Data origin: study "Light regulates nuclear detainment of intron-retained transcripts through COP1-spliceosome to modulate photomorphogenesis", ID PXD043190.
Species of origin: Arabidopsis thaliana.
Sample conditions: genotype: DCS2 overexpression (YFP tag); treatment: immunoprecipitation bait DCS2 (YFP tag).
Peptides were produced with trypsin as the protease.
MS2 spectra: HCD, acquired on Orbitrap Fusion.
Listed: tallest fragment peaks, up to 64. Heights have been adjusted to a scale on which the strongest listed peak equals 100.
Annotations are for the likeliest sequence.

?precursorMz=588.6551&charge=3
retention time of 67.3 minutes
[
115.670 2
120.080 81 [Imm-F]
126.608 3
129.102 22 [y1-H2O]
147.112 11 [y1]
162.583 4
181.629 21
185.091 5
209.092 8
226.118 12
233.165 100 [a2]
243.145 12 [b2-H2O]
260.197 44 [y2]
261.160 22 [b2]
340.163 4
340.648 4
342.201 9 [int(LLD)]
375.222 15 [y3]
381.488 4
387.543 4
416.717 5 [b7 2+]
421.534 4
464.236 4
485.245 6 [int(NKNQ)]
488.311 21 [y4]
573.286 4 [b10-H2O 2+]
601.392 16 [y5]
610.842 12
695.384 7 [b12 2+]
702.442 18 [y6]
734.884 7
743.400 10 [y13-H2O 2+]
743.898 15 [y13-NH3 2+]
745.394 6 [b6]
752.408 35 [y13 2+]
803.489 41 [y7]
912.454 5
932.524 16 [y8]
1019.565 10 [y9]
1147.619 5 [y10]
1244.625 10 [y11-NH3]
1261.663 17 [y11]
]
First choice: FINKNQSETTLLDLK 0.99
Mods: none; Calculated mass: 1762.9465 Da; Bond coverage: 12 of 14; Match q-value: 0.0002; Termini: one end was not made by the enzyme; Residues the ladder does not order: F1-I2, N3-K4